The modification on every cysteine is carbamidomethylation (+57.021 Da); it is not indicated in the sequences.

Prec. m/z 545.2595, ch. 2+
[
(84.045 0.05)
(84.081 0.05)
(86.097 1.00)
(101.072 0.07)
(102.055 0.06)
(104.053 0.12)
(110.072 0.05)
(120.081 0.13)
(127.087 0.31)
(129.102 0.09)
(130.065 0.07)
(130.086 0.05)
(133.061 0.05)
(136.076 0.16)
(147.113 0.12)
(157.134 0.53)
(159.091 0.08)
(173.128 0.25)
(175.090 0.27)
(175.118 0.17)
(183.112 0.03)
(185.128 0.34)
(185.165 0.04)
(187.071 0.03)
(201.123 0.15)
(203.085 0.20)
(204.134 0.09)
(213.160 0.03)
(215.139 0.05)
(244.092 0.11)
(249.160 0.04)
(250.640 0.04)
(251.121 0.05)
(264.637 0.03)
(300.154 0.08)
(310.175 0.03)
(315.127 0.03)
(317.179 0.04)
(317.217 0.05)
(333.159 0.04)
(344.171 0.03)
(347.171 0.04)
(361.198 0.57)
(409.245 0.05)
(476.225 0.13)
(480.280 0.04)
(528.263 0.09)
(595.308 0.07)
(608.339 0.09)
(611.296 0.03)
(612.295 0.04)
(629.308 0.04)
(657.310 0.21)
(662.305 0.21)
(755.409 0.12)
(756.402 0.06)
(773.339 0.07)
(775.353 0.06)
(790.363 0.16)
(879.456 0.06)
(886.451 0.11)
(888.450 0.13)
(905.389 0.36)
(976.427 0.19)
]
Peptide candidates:
1) LADQWDWR, probability 99%
Modifications: none; Calculated monoisotopic mass: 1088.5039 Da; Error: +0.5 ppm; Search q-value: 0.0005; Protein: Digestive cysteine proteinase 1 (PSYICH_LOCUS10372, A0A9P0GGN1); Protein positions: 341-348; Taxon: Psylliodes chrysocephalus; Residues whose order the peaks leave open: none
Fragment annotation:
- 175.118: y1
- 361.198: y2
- 476.225: y3
- 662.305: y4
- 790.363: y5
- 905.389: y6
- 976.427: y7
- 185.128: b2
- 300.154: b3
- 344.171: y2-NH3
- 773.339: y5-NH3
- 157.134: a2
- 187.071: int. AD
- 244.092: int. DQ
- 315.127: int. ADQ
- 84.045: immonium Q-NH3
- 86.097: immonium L/I
- 101.072: immonium Q
- 159.091: immonium W

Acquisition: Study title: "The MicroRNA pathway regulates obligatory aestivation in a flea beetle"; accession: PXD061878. Material from Psylliodes chrysocephalus was analysed. Experimental condition: material: whole body, adult females (pool of 4). The protease here was trypsin. Data were collected with HCD fragmentation on Q Exactive.